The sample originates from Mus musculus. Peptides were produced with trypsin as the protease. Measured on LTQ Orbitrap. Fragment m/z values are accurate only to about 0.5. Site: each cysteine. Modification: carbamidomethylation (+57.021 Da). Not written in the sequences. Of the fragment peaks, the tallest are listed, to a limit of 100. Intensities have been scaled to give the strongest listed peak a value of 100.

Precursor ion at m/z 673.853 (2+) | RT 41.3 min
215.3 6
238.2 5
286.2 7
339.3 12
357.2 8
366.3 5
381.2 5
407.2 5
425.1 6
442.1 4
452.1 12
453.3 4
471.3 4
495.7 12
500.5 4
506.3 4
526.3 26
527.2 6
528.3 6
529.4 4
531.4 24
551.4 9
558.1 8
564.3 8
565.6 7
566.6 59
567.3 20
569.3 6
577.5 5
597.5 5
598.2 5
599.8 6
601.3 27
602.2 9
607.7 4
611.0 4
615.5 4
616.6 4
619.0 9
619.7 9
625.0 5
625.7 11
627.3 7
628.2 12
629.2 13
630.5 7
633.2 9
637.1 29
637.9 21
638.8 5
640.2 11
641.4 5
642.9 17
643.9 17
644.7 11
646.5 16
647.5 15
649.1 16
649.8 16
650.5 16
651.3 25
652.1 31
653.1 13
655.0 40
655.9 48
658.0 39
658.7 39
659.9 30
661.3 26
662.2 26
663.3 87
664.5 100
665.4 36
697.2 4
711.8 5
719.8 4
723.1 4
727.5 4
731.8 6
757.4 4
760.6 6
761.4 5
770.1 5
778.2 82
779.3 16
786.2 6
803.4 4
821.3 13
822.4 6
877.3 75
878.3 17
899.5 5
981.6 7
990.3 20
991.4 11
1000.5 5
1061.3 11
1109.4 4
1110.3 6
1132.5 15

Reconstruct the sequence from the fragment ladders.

Given a precursor m/z of 673.853 and a charge of 2+, the neutral mass equals 1345.691 Da.

y ions: C-terminus first, starting mass water plus a proton (19.018):
y? 238.2: +219.2 = a gap (residues unknown)
y? 366.3: +128.1 = K/Q
y? 526.3: +160.0 = C(+57.02)
y? 663.3: +137.0 = H
y? 778.2: +114.9 = D
y? 877.3: +99.1 = V
y? 990.3: +113.0 = L/I
y? 1061.3: +71.0 = A
y? 1132.5: +71.2 = A
Between the last y ion and the whole peptide (MH+): 214.2 = a gap consistent with D + V, or L/I + T

Here is the b series, read from the N-terminus and starting from a proton (1.007):
b? 286.2: +285.2 = a gap consistent with E + R, or V + W
b? 357.2: +71.0 = A
b? 569.3: +212.1 = a gap consistent with D + P, or L/I + V
b? 821.3: +252.0 = a gap consistent with D + H
b? 1109.4: +288.1 = a gap consistent with C(+57.02) + K/Q
From the last b ion up to MH+ less water: 219.3 = a gap (residues unknown)

Sequence with mass gaps: [214.2]AALVDHC(K/Q)[219.2]. L = Leu or Ile.

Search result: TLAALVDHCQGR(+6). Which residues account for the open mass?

TL accounts for the 214.2 gap (calc. 214.132).
GR(+6) accounts for the 219.2 gap (calc. 219.143).
Calculated mass 1345.687 Da; observed 1345.691 Da.

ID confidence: secure, 99%
Peak identities: 238.2 y2+; 286.2 b3+; 339.3 b4-H2O+; 357.2 b4+; 366.3 y3+; 442.1 a5+; 452.1 b5-H2O+; 453.3 b5-H2O+ isotope; 495.7 y8++; 526.3 y4+; 527.2 y4+ isotope; 531.4 y9++; 551.4 b6-H2O+; 566.6 y10++; 569.3 b6+; 663.3 y5+; 664.5 parent-H2O++; 778.2 y6+; 779.3 y6+ isotope; 803.4 b8-H2O+; 821.3 b8+; 822.4 b8+ isotope; 877.3 y7+; 878.3 y7+ isotope; 990.3 y8+; 991.4 y8+ isotope; 1061.3 y9+; 1109.4 b10+; 1132.5 y10+